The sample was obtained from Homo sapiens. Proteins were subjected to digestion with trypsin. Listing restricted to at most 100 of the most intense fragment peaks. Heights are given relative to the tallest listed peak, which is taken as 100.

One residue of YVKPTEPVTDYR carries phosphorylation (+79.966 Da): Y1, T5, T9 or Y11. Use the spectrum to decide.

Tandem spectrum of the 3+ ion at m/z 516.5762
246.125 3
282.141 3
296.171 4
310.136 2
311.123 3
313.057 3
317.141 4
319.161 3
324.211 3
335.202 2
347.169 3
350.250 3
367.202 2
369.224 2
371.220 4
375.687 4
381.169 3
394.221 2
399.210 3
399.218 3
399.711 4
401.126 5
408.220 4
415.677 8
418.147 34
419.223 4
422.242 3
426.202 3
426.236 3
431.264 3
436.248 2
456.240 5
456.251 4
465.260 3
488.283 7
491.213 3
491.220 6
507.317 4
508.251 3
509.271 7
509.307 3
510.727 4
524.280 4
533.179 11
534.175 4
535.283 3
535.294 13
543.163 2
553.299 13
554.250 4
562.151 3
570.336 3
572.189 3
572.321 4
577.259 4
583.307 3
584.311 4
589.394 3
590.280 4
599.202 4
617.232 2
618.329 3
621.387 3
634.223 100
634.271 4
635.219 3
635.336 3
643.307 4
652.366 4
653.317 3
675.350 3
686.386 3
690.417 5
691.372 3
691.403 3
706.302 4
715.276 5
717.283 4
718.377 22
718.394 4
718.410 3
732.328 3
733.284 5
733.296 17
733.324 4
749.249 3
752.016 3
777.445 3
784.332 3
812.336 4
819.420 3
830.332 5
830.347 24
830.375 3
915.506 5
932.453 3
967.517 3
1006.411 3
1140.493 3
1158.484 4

The site is Y11: YVKPTEPVTDY(ph)R. On the basis of y2 at 418.147 and y3 at 533.179, the site that fits is Y11, not T9. Placement on Y11 fits y2 at 418.147, y4 at 634.223 and y6 at 830.347; placement on T5 does not. Supporting ion data: y2 at 418.147, y4 at 634.223 and y6 at 830.347. Fit: Y11, not Y1.

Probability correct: 99%
Labelled peaks:
418.147  y2
533.179  y3
634.223  y4
733.296  y5
830.347  y6
415.677  y6++
643.307  y10++
488.283  b4
718.377  b6
408.220  b7++
401.126  y2-NH3
715.276  y5-H2O
812.336  y6-H2O
399.210  b7-H2O++
399.711  b7-NH3++